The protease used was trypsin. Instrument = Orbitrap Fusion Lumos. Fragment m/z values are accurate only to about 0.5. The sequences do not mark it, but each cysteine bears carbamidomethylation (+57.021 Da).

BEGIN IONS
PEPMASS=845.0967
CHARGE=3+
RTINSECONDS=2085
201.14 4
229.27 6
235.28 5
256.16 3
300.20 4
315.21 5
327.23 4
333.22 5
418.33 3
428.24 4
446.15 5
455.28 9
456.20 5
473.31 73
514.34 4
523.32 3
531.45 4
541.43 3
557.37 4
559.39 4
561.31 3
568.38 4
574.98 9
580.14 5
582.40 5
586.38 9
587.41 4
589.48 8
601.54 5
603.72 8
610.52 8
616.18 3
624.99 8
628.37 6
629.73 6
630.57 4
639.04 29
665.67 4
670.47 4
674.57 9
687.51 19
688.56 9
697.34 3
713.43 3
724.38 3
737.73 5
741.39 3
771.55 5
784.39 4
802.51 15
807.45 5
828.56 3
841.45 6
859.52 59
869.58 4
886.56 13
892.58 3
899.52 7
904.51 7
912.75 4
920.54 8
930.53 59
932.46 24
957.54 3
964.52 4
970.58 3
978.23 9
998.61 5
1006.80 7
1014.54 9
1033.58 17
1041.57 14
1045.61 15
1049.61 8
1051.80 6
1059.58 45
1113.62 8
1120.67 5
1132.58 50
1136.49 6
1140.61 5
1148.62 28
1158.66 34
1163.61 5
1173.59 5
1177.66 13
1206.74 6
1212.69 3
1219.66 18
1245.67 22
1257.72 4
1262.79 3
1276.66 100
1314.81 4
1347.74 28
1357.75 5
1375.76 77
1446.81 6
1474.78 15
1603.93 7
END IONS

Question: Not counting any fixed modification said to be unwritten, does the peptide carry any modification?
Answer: None.

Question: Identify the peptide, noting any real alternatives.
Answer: {"VYDTGRDLLDAGVVEAGDTLPGTAK": "99%"}

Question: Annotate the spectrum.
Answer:
- 1276.66: b12
- 1375.76: b13
- 473.31: y5
- 859.52: y9
- 930.53: y10
- 1059.58: y11
- 1158.66: y12 or b23^2
- 639.04: b12^2
- 1347.74: a13
- 1148.62: b10
- 687.51: y7
- 1219.66: b11
- 1033.58: b9
- 802.51: y8
- 1474.78: b14
- 1041.57: y11-H2O
- 455.28: y5-H2O
- 586.38: y6
- 574.98: b10^2
- 920.54: b8
- 610.52: b11^2
- 1603.93: b15
- 841.45: y9-H2O
- 1357.75: b13-H2O
- 1120.67: a10
- 235.28: a2
- 1140.61: y12-H2O
- 1257.72: y13
- 201.14: y2-NH3
- 568.38: y6-H2O
- 670.47: y7-NH3
- 1314.81: y14
- 587.41: y6 M+1